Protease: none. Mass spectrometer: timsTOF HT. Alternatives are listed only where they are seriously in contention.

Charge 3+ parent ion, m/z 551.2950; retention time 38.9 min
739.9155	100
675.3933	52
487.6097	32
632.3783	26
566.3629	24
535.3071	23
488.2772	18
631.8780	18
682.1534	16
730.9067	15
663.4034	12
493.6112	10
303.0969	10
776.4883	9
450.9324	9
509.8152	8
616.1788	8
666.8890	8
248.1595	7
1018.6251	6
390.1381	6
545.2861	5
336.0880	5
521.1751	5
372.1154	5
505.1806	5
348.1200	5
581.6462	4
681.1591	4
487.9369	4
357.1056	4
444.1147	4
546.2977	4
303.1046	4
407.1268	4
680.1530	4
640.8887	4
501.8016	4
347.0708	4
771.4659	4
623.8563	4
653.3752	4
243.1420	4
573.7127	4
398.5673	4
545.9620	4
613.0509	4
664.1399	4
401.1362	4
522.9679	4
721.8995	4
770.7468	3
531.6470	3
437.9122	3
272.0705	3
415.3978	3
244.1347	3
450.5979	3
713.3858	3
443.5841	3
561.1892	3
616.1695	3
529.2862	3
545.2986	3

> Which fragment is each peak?
248.1595  y(2)
303.1046  b(2)
348.1200  ESM internal
390.1381  b(3)
450.5979  y(12)^3+
493.6112  y(13)^3+
509.8152  y(9)^2+
521.1751  b(4)
535.3071  y(5)
545.2986  precursor-H2O^3+
566.3629  y(10)^2+
631.8780  y(11)^2+
632.3783  y(11)^2+ 13C
663.4034  y(6)
666.8890  y(12)-NH3^2+
675.3933  y(12)^2+
730.9067  y(13)-H2O^2+
739.9155  y(13)^2+
776.4883  y(7)
1018.6251  y(9)

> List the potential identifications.
[+42.0106]-MESMLNKLKSTVTK
Estimated confidence: 0.99